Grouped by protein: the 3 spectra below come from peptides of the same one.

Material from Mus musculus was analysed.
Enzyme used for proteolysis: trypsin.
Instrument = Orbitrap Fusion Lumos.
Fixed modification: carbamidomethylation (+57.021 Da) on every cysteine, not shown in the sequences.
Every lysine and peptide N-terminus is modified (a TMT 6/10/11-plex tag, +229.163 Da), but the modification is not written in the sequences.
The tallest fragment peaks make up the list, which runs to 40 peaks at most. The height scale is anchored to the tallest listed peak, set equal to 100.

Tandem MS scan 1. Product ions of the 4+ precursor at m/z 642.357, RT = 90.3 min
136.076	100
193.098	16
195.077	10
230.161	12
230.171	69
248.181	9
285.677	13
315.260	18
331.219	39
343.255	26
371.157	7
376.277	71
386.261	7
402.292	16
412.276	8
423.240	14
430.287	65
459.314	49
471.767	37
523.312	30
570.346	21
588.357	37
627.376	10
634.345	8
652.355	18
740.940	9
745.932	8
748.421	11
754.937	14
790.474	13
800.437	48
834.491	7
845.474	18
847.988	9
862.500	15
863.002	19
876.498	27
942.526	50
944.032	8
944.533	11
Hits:
1) TVPTGDLALRPGTVSGYEM(ox)K - 0.99
Marked peaks:
  136.076 Y immonium
  230.171 intact tag
  331.219 b1
  371.157 int PTGD
  376.277 y1
  402.292 a2
  412.276 b2-H2O
  430.287 b2
  459.314 y2-CH4SO
  523.312 y2
  588.357 y3-CH4SO
  627.376 b10++
  634.345 y3-H2O
  652.355 y3
  745.932 b13-H2O++
  754.937 b13++
  800.437 b6
  847.988 b15++
  876.498 b16++

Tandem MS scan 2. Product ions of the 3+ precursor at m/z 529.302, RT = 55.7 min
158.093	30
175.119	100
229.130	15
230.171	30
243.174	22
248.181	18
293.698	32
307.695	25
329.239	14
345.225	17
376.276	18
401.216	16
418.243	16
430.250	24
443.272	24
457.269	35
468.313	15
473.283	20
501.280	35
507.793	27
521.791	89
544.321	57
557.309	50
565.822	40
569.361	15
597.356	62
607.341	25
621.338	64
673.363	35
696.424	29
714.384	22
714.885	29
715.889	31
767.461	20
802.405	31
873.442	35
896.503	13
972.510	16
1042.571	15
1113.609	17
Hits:
1) VREVAEEAQVAR - 0.99
Marked peaks:
  158.093 y1-NH3
  175.119 y1
  229.130 y2-NH3
  230.171 intact tag
  243.174 b2++
  307.695 b3++
  329.239 b1
  345.225 y3
  457.269 b6++
  468.313 b2-NH3
  473.283 y4
  521.791 b7++
  544.321 y5
  557.309 b8++
  597.356 b3-NH3
  621.338 b9++
  673.363 y6
  696.424 b4-NH3
  767.461 b5-NH3
  802.405 y7
  873.442 y8
  896.503 b6-NH3
  972.510 y9
  1042.571 b7
  1113.609 b8

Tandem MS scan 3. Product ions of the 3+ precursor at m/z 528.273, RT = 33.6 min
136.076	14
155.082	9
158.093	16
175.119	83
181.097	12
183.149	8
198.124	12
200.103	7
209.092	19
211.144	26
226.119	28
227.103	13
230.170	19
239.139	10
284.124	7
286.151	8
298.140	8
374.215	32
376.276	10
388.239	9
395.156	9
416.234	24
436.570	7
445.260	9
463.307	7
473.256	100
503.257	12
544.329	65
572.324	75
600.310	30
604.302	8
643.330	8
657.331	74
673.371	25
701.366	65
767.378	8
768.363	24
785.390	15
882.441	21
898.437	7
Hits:
1) GEGVEPQGPEAQR - 0.99
Marked peaks:
  155.082 int GP
  158.093 y1-NH3
  175.119 y1
  198.124 int PQ-CO
  200.103 int AQ
  209.092 int EP-H2O
  226.119 int PQ
  227.103 int EP
  230.170 intact tag
  284.124 int GPE
  286.151 y2-NH3
  298.140 int PEA
  374.215 y3
  388.239 a2
  416.234 b2
  445.260 a3
  473.256 b3
  503.257 y4
  544.329 a4
  572.324 b4
  600.310 y5
  657.331 y6
  673.371 a5
  701.366 b5
  767.378 y7-H2O
  768.363 y7-NH3
  785.390 y7
  882.441 y8

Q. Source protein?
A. Periaxin (Prx, O55103).

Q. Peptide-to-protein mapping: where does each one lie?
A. TVPTGDLALRPGTVSGYEMK (99-118), VREVAEEAQVAR (195-206), GEGVEPQGPEAQR (1192-1204).

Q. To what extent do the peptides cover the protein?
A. 45 of 1391 residues, which is 3%.